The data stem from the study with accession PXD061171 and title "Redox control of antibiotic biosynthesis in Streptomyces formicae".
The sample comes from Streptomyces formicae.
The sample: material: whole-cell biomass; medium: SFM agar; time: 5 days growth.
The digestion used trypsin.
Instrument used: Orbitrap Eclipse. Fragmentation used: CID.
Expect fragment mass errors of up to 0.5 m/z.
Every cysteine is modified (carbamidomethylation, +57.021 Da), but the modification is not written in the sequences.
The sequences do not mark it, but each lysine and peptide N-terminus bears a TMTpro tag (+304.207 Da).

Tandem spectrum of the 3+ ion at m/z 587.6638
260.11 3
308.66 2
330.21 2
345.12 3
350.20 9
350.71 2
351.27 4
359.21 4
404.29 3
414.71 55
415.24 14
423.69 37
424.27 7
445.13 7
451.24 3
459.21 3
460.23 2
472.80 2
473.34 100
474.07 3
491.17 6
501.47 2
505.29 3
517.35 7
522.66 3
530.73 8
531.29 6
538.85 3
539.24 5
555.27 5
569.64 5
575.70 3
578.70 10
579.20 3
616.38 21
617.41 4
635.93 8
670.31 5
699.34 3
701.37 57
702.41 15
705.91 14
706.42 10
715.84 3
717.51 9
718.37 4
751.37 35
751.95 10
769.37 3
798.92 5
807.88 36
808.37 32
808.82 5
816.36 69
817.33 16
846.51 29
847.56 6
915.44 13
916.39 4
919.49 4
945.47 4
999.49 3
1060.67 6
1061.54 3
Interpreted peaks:
260.11,y2
491.17,y4
701.37,y6
816.36,y7
915.44,y8
404.29,b1
517.35,b2
616.38,b3
717.51,b4
846.51,b5
473.34,b6 2+
1060.67,b7
635.93,b9 2+
715.84,b10 2+
751.37,b11 2+
807.88,b12 2+
617.41,b3 isotope
702.41,y6 isotope
718.37,b4 isotope
817.33,y7 isotope
847.56,b5 isotope
916.39,y8 isotope
1061.54,b7 isotope
Interpretation: VIVTEVDPICALQ
How sure: 99%
Alternatives: n/a
Modified residues: only the fixed ones | Mass error: -1.1 ppm | Share of listed intensity explained: 59% | Bonds covered: 11 of 12 | Taxon: Streptomyces formicae | Order taken from the database: P8-I9